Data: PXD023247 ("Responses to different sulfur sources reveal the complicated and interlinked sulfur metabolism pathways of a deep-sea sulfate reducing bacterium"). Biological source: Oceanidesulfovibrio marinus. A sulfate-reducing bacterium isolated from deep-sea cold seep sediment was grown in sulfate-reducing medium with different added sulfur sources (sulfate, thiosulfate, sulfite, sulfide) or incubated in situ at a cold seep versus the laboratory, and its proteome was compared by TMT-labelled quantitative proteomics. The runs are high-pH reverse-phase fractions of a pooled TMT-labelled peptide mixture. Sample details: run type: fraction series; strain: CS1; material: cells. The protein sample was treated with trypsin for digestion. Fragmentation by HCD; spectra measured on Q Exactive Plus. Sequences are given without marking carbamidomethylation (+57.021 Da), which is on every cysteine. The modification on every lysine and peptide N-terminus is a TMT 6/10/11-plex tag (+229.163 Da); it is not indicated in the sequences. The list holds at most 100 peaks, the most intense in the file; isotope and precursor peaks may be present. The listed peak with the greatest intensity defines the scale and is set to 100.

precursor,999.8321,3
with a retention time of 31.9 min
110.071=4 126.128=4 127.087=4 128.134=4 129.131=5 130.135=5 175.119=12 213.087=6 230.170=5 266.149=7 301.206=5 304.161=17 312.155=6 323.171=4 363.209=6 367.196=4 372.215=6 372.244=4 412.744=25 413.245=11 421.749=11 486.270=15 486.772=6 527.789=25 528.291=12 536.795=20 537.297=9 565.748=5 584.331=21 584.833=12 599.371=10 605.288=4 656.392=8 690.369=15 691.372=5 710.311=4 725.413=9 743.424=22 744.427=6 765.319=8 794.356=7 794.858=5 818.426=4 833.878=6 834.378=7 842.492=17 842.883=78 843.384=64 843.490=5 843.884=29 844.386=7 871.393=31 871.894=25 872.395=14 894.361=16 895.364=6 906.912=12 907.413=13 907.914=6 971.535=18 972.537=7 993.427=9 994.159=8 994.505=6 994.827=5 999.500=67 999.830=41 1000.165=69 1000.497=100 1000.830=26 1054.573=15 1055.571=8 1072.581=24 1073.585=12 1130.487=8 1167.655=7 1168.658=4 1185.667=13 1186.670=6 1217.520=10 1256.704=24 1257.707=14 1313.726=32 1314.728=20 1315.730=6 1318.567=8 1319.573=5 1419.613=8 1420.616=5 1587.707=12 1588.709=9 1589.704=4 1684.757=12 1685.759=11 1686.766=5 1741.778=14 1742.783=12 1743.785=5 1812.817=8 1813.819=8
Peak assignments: 175.119: y1 | 304.161: y2 | 605.288: y5 | 765.319: y6 | 894.361: y7 | 993.427: y8 | 1130.487: y9 | 565.748: y9^2 | 1217.520: y10 | 1318.567: y11 | 1419.613: y12 | 710.311: y12^2 | 1587.707: y14 | 794.356: y14^2 | 1684.757: y15 | 842.883: y15^2 | 1741.778: y16 | 871.393: y16^2 | 1812.817: y17 | 906.912: y17^2 | 301.206: b1 | 372.244: b2 | 599.371: b4 | 656.392: b5 | 743.424: b6 | 842.492: b7 | 971.535: b8 | 1072.581: b9 | 1185.667: b10 | 1256.704: b11 | 1313.726: b12 | 833.878: y15-H2O^2 | 725.413: b6-H2O | 1054.573: b9-H2O | 1167.655: b10-H2O | 999.830: parent^3 | 266.149: internal-PPA | 323.171: internal-AGPP | 367.196: internal-PPAT | 110.071: H immonium | 230.170: cleaved tag | 126.128: reporter | 128.134: reporter | 129.131: reporter | 130.135: reporter | 744.427: b6 M+1 | 794.858: y14^2 M+1 | 834.378: y15-H2O^2 M+1 | 843.384: y15^2 M+1 | 843.490: b7 M+1 | 843.884: y15^2 M+2 | 844.386: y15^2 M+3 | 871.894: y16^2 M+1 | 872.395: y16^2 M+2 | 895.364: y7 M+1 | 907.413: y17^2 M+1 | 907.914: y17^2 M+2 | 972.537: b8 M+1 | 1000.165: parent^3 M+1 | 1000.497: parent^3 M+2 | 1000.830: parent^3 M+3 | 1055.571: b9-H2O M+1 | 1073.585: b9 M+1 | 1168.658: b10-H2O M+1 | 1186.670: b10 M+1 | 1257.707: b11 M+1 | 1314.728: b12 M+1 | 1315.730: b12 M+2 | 1319.573: y11 M+1 | 1420.616: y12 M+1 | 1588.709: y14 M+1 | 1589.704: y14 M+2 | 1685.759: y15 M+1 | 1686.766: y15 M+2 | 1742.783: y16 M+1 | 1743.785: y16 M+2 | 1813.819: y17 M+1
Best match: AANLGSVETIAGPPATTSHVECTAEER, probability 99%
Formula: C122[13C]4H206N35[15N]O46S
Share of listed intensity explained: 78%
Bonds covered: 22 of 26